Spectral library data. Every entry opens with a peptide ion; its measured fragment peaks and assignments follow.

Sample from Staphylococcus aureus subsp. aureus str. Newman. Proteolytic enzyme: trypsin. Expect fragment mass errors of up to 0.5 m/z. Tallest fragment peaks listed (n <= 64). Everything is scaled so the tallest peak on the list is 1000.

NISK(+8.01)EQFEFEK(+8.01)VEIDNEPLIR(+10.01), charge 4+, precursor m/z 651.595
#1 200.15	24 (a2)
#2 228.19	20 (b2)
#3 254.53	24
#4 256.19	114
#5 261.17	22
#6 284.21	52
#7 339.33	18
#8 360.24	18
#9 431.29	48
#10 432.35	20
#11 484.36	19
#12 507.95	51
#13 508.58	184 (y4)
#14 512.87	46
#15 520.26	42
#16 521.79	86
#17 538.53	47
#18 553.57	43
#19 572.39	39
#20 585.54	44
#21 619.73	78
#22 628.78	96
#23 629.60	47
#24 633.60	95
#25 634.49	83
#26 639.39	81
#27 642.77	174
#28 685.51	55
#29 688.51	24
#30 694.00	27
#31 699.51	153
#32 700.50	80
#33 738.68	27
#34 757.47	52
#35 787.06	214
#36 787.76	42
#37 792.95	1000 (y19^3+)
#38 799.61	44
#39 806.79	62
#40 812.84	40
#41 813.52	43
#42 840.74	66
#43 863.05	53
#44 869.88	40
#45 871.59	118
#46 872.61	41
#47 875.27	37
#48 898.49	68
#49 927.20	96 (b15^2+)
#50 943.62	58
#51 947.39	46
#52 975.90	24
#53 984.09	27 (b16^2+)
#54 984.76	23
#55 1018.59	355
#56 1019.62	135
#57 1042.74	91
#58 1048.55	55 (b17^2+)
#59 1049.34	27
#60 1076.62	58
#61 1131.76	29
#62 1132.76	23
#63 1147.75	26
#64 1148.67	26
How sure: 98%

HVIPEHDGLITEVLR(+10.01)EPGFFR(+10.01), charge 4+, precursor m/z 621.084
#1 209.15	69 (a2)
#2 227.17	14
#3 237.16	101 (b2)
#4 253.08	16
#5 267.12	24
#6 332.18	103 (y2)
#7 350.19	62 (b3)
#8 357.25	113 (b6^2+)
#9 364.21	16
#10 366.25	14
#11 378.69	23
#12 405.63	16
#13 414.83	232 (b7^2+)
#14 443.31	243 (b8^2+)
#15 463.23	64
#16 476.88	70
#17 481.96	67
#18 485.88	188
#19 490.96	56
#20 499.86	260 (b9^2+)
#21 500.96	31
#22 556.23	71 (b10^2+)
#23 557.28	114
#24 558.05	181
#25 570.71	162
#26 576.34	170 (b5)
#27 611.40	84
#28 612.39	58
#29 633.35	105 (y5)
#30 635.94	350
#31 673.21	56
#32 685.79	394 (y11^2+)
#33 686.50	185
#34 705.60	86
#35 711.60	771 (y18^3+)
#36 742.31	510 (y12^2+)
#37 743.13	339
#38 749.28	1000 (y19^3+)
#39 776.42	42
#40 782.15	129 (y20^3+)
#41 799.14	205 (y13^2+)
#42 808.65	46
#43 825.20	39
#44 827.63	817 (y14^2+)
#45 828.60	64
#46 836.44	118
#47 875.74	45
#48 876.57	26
#49 885.07	823 (y15^2+)
#50 886.03	112
#51 910.62	19
#52 943.84	18
#53 945.08	19
#54 953.79	82 (y16^2+)
#55 957.71	16
#56 962.62	13
#57 998.54	20 (b9)
#58 1018.48	55
#59 1031.68	15
#60 1056.83	21
#61 1066.53	93 (y18^2+ or b19-H2O^2+)
#62 1067.23	81
#63 1075.64	21 (b19^2+)
#64 1136.76	13
How sure: 99%

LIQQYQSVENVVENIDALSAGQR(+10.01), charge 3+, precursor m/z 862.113
#1 370.31	117 (y3)
#2 441.31	250 (y4)
#3 511.30	95 (y5-NH3)
#4 528.28	768 (y5)
#5 529.43	181 (y5 iso1)
#6 567.53	128
#7 582.36	86
#8 583.44	96
#9 624.33	102
#10 638.15	90
#11 641.41	301 (y6)
#12 642.68	142
#13 646.48	146 (b5)
#14 651.86	295 (b11^2+)
#15 652.52	179
#16 697.50	246
#17 703.80	118
#18 711.49	220
#19 712.46	260 (y7)
#20 741.57	129
#21 755.70	134
#22 774.62	173
#23 794.98	296
#24 796.51	212
#25 798.48	254
#26 799.61	161
#27 827.48	1000 (y8)
#28 844.79	146
#29 850.63	253
#30 879.82	423 (b15^2+)
#31 906.35	146 (y17^2+)
#32 916.23	202
#33 926.60	226
#34 927.77	366
#35 940.67	188 (y9)
#36 964.21	234
#37 970.29	207 (y18^2+)
#38 972.48	484 (b17^2+)
#39 973.16	419
#40 1012.57	193
#41 1026.62	661
#42 1027.62	218
#43 1029.39	611 (b18^2+)
#44 1055.92	192
#45 1073.01	335 (b19^2+)
#46 1077.58	148
#47 1078.53	192
#48 1099.31	272 (b20-H2O^2+)
#49 1107.29	148
#50 1122.19	150
#51 1139.75	285
#52 1140.63	138
#53 1166.82	115
#54 1179.21	96
#55 1181.44	91
#56 1183.72	132 (y11)
#57 1184.59	103 (y11 iso1)
#58 1203.83	110
#59 1266.00	85
#60 1267.93	88
#61 1302.82	245 (b11)
#62 1303.76	92 (b11 iso1)
#63 1324.82	90
#64 1402.03	107
How sure: 99%